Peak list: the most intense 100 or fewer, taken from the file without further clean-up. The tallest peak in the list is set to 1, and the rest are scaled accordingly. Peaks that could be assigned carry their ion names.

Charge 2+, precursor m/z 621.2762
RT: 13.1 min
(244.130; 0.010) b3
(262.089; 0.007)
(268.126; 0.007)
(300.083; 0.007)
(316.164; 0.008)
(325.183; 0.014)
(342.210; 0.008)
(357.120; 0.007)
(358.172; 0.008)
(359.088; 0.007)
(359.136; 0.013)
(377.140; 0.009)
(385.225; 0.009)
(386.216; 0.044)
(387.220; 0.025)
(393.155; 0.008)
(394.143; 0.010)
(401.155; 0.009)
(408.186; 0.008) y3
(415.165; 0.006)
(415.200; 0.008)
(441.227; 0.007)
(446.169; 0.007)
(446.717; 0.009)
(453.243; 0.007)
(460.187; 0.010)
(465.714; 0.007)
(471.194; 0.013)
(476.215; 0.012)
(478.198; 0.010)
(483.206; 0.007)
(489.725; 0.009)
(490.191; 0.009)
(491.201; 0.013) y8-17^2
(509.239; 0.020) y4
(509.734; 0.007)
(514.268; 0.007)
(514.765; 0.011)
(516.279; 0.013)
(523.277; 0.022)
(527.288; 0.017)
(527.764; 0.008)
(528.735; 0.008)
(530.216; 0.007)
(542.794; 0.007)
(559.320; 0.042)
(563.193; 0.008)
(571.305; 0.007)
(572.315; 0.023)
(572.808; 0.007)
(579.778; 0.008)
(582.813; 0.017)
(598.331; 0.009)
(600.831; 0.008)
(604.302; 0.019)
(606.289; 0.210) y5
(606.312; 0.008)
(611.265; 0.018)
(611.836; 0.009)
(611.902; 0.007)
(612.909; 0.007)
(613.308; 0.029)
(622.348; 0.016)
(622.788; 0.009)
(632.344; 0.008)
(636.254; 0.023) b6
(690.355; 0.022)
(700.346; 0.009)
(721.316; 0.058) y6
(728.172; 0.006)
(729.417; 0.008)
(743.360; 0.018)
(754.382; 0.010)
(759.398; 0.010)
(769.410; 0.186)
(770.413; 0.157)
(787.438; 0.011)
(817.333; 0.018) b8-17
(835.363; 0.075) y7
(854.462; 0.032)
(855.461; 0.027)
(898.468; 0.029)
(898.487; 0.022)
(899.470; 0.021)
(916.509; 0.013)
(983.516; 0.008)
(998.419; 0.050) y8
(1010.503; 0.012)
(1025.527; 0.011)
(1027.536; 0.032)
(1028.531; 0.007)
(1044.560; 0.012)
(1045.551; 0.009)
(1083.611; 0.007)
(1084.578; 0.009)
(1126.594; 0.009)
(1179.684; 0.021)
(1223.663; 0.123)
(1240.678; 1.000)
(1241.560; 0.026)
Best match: SGVYNDPTC(+57.02)TK (confidence 99%)
Mods: carbamidomethylation on C9 | Chemical formula: C51H80N14O20S | Mass error: -1.3 ppm | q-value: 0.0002 | Order not shown by the fragments: S1-V3, C9-K11

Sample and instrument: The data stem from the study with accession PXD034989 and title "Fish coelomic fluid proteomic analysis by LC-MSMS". Digested with trypsin. MS instrument: timsTOF Pro.